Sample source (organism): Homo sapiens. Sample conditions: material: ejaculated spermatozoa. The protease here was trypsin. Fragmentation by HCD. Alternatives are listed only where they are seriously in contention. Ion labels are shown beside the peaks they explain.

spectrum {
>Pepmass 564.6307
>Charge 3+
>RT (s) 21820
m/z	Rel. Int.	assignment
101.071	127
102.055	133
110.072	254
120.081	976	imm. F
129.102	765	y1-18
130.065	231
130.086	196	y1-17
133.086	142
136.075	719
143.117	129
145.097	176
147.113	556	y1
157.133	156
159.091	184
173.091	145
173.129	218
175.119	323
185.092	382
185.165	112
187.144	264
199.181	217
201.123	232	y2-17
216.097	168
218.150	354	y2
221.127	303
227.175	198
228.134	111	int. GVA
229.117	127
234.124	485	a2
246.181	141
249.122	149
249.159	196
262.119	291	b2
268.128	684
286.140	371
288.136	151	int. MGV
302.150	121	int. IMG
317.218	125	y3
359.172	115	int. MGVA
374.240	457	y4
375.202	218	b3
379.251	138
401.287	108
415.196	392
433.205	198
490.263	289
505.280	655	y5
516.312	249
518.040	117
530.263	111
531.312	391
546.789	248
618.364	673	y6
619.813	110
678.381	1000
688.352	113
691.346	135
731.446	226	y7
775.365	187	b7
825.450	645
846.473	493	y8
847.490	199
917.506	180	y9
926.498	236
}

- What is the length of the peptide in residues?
  16 residues long.

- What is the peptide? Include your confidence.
  NFINTNAADIIMGVAK
Reliability: high

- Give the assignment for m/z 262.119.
  The m/z 262.119 peak is b2, meaning the first 2 residues (NF), charge 1+.

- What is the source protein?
  Enkurin (ENKUR, Q8TC29), residues 104 to 119.